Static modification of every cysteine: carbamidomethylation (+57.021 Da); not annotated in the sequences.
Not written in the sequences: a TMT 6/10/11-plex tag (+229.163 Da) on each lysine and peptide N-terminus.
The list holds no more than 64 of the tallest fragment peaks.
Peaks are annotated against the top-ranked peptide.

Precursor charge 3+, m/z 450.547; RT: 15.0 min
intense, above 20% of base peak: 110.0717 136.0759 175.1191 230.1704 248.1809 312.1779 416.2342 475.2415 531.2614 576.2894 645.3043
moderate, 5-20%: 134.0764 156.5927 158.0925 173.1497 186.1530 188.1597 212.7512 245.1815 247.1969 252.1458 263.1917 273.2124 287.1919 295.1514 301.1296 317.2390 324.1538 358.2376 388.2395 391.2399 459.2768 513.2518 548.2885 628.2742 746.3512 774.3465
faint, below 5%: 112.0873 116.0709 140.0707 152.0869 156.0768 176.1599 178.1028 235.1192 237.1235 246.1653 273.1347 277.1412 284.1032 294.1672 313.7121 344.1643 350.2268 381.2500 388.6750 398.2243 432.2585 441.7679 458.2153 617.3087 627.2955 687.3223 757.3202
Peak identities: tag ion at 230.1704, b3 at 531.2614, y1 at 175.1191, y3 at 475.2415, y2 at 312.1779, b4 at 645.3043, Imm-H at 110.0717, Imm-Y at 136.0759, y4 at 576.2894, b2 at 416.2342, b1 at 287.1919, a2 at 388.2395, y2-NH3 at 295.1514, a5 at 746.3512, b5 at 774.3465, y2^2 at 156.5927, internal YH at 301.1296, b3-H2O at 513.2518, y1-NH3 at 158.0925, b4-NH3 at 628.2742, a4 at 617.3087, y3-NH3 at 458.2153, Imm-R-NH3 at 112.0873, y5-H2O at 687.3223, b4-H2O at 627.2955, y2-H2O at 294.1672, b5-NH3 at 757.3202, y5-H2O^2 at 344.1643, internal YH-CO at 273.1347, b2-H2O at 398.2243
What it could be:
1. GEDNETYHR, 99%
Formula: C53[13C]4H85N16[15N]O21
Calculated monoisotopic mass: 1348.6210 Da
Intensity explained: 66%
Bonds covered: 8 of 8
Residues whose order the peaks leave open: none

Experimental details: Sample from Synechococcus elongatus PCC 7942 = FACHB-805. The sample: strain: PCC 7942; method: TMT labelling, nanoLC-MS/MS Q Exactive HF-X, HCD DDA; mixed conditions: uninduced, 2 h induced, 4 h induced degron system (3 replicates each). Protease: trypsin.